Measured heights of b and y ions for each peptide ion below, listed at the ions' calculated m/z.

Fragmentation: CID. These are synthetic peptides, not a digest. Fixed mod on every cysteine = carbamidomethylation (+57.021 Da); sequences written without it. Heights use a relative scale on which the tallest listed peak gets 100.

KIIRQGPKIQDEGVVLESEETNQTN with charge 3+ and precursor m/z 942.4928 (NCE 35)
<pre>
320.22, 1 <b5 2+>
355.27, 6 <b3>
362.17, 3 <y3>
397.26, 3 <b7 2+>
461.30, 3 <b8 2+>
476.21, 2 <y4>
511.37, 5 <b4>
517.85, 4 <b9 2+>
577.26, 4 <y5>
581.87, 13 <b10 2+>
639.39, 63 <b11 2+>
639.43, 63 <b5>
696.45, 9 <b6>
703.91, 26 <b12 2+>
706.30, 5 <y6>
732.42, 8 <b13 2+>
781.95, 60 <b14 2+>
793.50, 5 <b7>
831.49, 100 <b15 2+>
835.34, 11 <y7>
888.03, 67 <b16 2+>
921.60, 20 <b8>
922.37, 23 <y8>
952.55, 49 <b17 2+>
996.07, 24 <b18 2+>
1034.68, 10 <b9>
1051.42, 15 <y9>
1060.59, 28 <b19 2+>
1065.51, 2 <y19 2+>
1094.02, 1 <y20 2+>
1125.11, 68 <b20 2+>
1162.74, 4 <b10>
1164.50, 17 <y10>
1175.63, 49 <b21 2+>
1236.10, 5 <y22 2+>
1263.57, 10 <y11>
1277.77, 6 <b11>
1292.65, 3 <y23 2+>
1296.69, 80 <b23 2+>
1347.21, 7 <b24 2+>
1349.19, 4 <y24 2+>
1362.64, 2 <y12>
1406.81, 3 <b12>
1419.66, 2 <y13>
1463.83, 1 <b13>
1548.70, 4 <y14>
1562.90, 1 <b14>
1661.97, 1 <b15>
1663.73, 1 <y15>
1775.05, 1 <b16>
1904.10, 1 <b17>
1904.87, 1 <y17>
</pre>

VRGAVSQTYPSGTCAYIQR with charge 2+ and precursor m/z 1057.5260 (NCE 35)
<pre>
303.18, 1 <y2>
313.20, 1 <b3>
384.24, 2 <b4>
416.26, 4 <y3>
483.30, 5 <b5>
528.25, 1 <y9 2+>
530.28, 1 <b10 2+>
570.34, 3 <b6>
579.32, 5 <y4>
602.31, 1 <b12 2+>
650.36, 9 <y5>
658.31, 1 <y11 2+>
698.39, 8 <b7>
708.83, 3 <y12 2+>
768.37, 3 <b15 2+>
772.86, 3 <y13 2+>
799.44, 10 <b8>
810.39, 7 <y6>
816.38, 2 <y14 2+>
849.90, 1 <b16 2+>
901.43, 1 <y16 2+>
906.44, 2 <b17 2+>
911.44, 4 <y7>
962.51, 52 <b9>
968.46, 12 <y8>
970.47, 2 <b18 2+>
1007.99, 2 <y18 2+>
1059.56, 1 <b10>
1146.59, 6 <b11>
1152.55, 100 <y10>
1203.61, 5 <b12>
1304.66, 6 <b13>
1315.61, 31 <y11>
1416.66, 23 <y12>
1464.69, 4 <b14>
1535.73, 9 <b15>
1544.72, 10 <y13>
1631.75, 16 <y14>
1698.79, 10 <b16>
1730.82, 3 <y15>
1801.85, 2 <y16>
1811.87, 9 <b17>
1858.88, 17 <y17>
1939.93, 21 <b18>
</pre>

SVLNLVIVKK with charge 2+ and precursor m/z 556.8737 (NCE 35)
<pre>
187.11, 12 <b2>
275.21, 9 <y2>
300.19, 5 <b3>
350.26, 1 <y6 2+>
374.28, 10 <y3>
407.28, 4 <y7 2+>
414.23, 4 <b4>
463.82, 100 <y8 2+>
483.82, 2 <b9 2+>
487.36, 18 <y4>
513.36, 10 <y9 2+>
527.32, 11 <b5>
586.43, 27 <y5>
626.39, 6 <b6>
699.51, 20 <y6>
739.47, 4 <b7>
813.56, 38 <y7>
838.54, 3 <b8>
926.64, 45 <y8>
966.63, 4 <b9>
</pre>

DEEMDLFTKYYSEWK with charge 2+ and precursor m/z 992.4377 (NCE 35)
<pre>
333.19, 25 <y2>
374.12, 17 <b3>
462.23, 3 <y3>
502.25, 1 <y7 2+>
505.16, 7 <b4>
549.27, 21 <y4>
552.77, 2 <y8 2+>
555.24, 1 <b9 2+>
620.19, 14 <b5>
626.31, 2 <y9 2+>
682.85, 18 <y10 2+>
712.33, 30 <y5>
718.31, 1 <b11 2+>
733.27, 16 <b6>
740.36, 10 <y11 2+>
761.82, 1 <b12 2+>
805.88, 41 <y12 2+>
826.35, 1 <b13 2+>
870.40, 50 <y13 2+>
875.39, 68 <y6>
880.34, 15 <b7>
919.38, 13 <b14 2+>
934.92, 73 <y14 2+>
981.39, 9 <b8>
1003.49, 30 <y7>
1104.54, 92 <y8>
1109.48, 4 <b9>
1251.60, 100 <y9>
1272.55, 22 <b10>
1364.69, 56 <y10>
1435.61, 20 <b11>
1479.72, 32 <y11>
1522.64, 5 <b12>
1610.76, 9 <y12>
1651.68, 36 <b13>
1739.80, 2 <y13>
1837.76, 8 <b14>
</pre>

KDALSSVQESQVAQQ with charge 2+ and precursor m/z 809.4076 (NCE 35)
<pre>
244.13, 4 <b2>
275.14, 10 <y2>
315.17, 4 <b3>
346.17, 19 <y3>
351.20, 1 <b7 2+>
415.22, 1 <b8 2+>
428.25, 16 <b4>
445.24, 13 <y4>
479.75, 1 <b9 2+>
515.28, 15 <b5>
573.30, 11 <y5>
587.29, 4 <b11 2+>
602.31, 10 <b6>
636.83, 16 <b12 2+>
660.33, 26 <y6>
672.34, 11 <b13 2+>
701.38, 77 <b7>
736.37, 35 <b14 2+>
789.37, 14 <y7>
829.44, 40 <b8>
917.43, 63 <y8>
958.48, 57 <b9>
1016.50, 11 <y9>
1045.52, 22 <b10>
1103.53, 15 <y10>
1173.57, 41 <b11>
1190.56, 26 <y11>
1272.64, 100 <b12>
1303.65, 5 <y12>
1343.68, 75 <b13>
1374.69, 5 <y13>
1471.74, 27 <b14>
1489.71, 1 <y14>
</pre>

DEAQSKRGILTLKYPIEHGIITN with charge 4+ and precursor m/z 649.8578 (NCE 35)
<pre>
234.11, 36 <y2>
245.08, 9 <b2>
272.47, 1 <b7 3+>
316.11, 4 <b3>
327.68, 1 <y6 2+>
329.17, 5 <b9 3+>
330.15, 5 <b6 2+>
347.19, 17 <y3>
366.87, 4 <b10 3+>
392.20, 1 <y7 2+>
408.20, 5 <b7 2+>
428.90, 1 <y11 3+>
438.25, 1 <b12 3+>
444.17, 3 <b4>
448.75, 3 <y8 2+>
460.28, 1 <y4>
480.94, 2 <b13 3+>
493.26, 7 <b9 2+>
497.27, 20 <y9 2+>
500.28, 2 <y13 3+>
517.30, 3 <y5>
531.20, 6 <b5>
535.30, 100 <b14 3+>
537.98, 1 <y14 3+>
549.80, 11 <b10 2+>
567.65, 8 <b15 3+>
578.80, 28 <y10 2+>
594.68, 1 <y16 3+>
600.32, 9 <b11 2+>
605.34, 27 <b16 3+>
648.36, 1 <b17 3+>
654.36, 2 <y6>
656.86, 23 <b12 2+>
659.30, 2 <b6>
689.41, 1 <y18 3+>
694.04, 54 <b18 3+>
699.39, 2 <y12 2+>
720.91, 66 <b13 2+>
749.92, 14 <y13 2+>
761.11, 16 <y20 3+>
783.40, 34 <y7>
784.78, 40 <y21 3+>
802.44, 77 <b14 2+>
806.46, 5 <y14 2+>
850.97, 1 <b15 2+>
872.42, 1 <b8>
891.51, 6 <y16 2+>
896.48, 3 <y8>
907.51, 7 <b16 2+>
969.56, 1 <y17 2+>
972.03, 10 <b17 2+>
985.51, 1 <b9>
993.54, 20 <y9>
1033.61, 1 <y18 2+>
1040.56, 8 <b18 2+>
1069.07, 2 <b19 2+>
1077.13, 1 <y19 2+>
1098.59, 2 <b10>
1125.62, 5 <b20 2+>
1141.16, 1 <y20 2+>
1156.60, 3 <y10>
1199.64, 1 <b11>
1312.72, 1 <b12>
</pre>